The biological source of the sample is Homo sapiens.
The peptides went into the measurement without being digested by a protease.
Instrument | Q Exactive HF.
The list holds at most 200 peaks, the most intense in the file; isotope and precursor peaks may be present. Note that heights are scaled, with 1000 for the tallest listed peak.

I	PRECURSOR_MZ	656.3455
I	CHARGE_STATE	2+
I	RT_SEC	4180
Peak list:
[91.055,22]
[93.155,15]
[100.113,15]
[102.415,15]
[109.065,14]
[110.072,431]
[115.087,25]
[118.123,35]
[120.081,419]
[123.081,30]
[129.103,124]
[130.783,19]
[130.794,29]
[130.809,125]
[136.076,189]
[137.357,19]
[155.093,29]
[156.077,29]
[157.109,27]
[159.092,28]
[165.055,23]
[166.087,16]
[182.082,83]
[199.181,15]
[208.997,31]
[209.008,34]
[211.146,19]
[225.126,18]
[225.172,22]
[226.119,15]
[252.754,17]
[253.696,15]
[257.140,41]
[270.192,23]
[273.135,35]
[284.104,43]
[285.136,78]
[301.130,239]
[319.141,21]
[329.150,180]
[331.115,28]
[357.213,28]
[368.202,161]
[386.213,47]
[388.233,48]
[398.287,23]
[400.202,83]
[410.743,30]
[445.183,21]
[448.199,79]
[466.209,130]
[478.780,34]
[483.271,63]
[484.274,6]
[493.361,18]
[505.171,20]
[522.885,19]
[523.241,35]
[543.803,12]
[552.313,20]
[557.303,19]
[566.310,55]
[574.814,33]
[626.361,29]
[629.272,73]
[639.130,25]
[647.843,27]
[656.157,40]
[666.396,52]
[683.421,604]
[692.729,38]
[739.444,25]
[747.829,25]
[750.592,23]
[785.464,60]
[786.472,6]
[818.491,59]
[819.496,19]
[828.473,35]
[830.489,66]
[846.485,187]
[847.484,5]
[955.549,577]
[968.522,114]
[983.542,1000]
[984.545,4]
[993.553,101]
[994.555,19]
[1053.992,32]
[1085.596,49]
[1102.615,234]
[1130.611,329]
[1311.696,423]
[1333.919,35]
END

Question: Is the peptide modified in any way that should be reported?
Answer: No, none to report.

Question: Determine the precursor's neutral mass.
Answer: First m/z − 1.00728, then × 2: 1310.676 Da.

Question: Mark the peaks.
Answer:
| m/z | ion |
|---|---|
| 182.082 | y1 +Y |
| 329.150 | y2 +F |
| 466.209 | y3 +H |
| 629.272 | y4 +Y |
| 270.192 | b2 +RI |
| 398.287 | b3 +K |
| 683.421 | b6 +LGD |
| 846.485 | b7 +Y |
| 983.542 | b8 +H |
| 1130.611 | b9 +F |
| 448.199 | y3-H2O |
| 493.361 | b4-H2O |
| 666.396 | b6-NH3 |
| 828.473 | b7-H2O |
| 483.271 | b8-H2O^2 |
| 818.491 | a7 |
| 955.549 | a8 |
| 1102.615 | a9 |
| 257.140 | int(HF-CO) |
| 273.135 | int(YH-CO) |
| 285.136 | int(HF) |
| 301.130 | int(YH) |
| 110.072 | imm H |
| 120.081 | imm F |
| 136.076 | imm Y |
| 819.496 | a7 isotope |
| 847.484 | b7 isotope |
| 984.545 | b8 isotope |

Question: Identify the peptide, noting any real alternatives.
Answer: RIKLGDYHFY
Estimated confidence: 99%
Alternatives: none

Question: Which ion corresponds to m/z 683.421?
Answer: The peak at m/z 683.421 comes from b6, that is, the first 6 residues (RIKLGD), charge 1+.

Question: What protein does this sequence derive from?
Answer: Protein sel-1 homolog 1 (SEL1L, Q9UBV2), residues 630 to 639.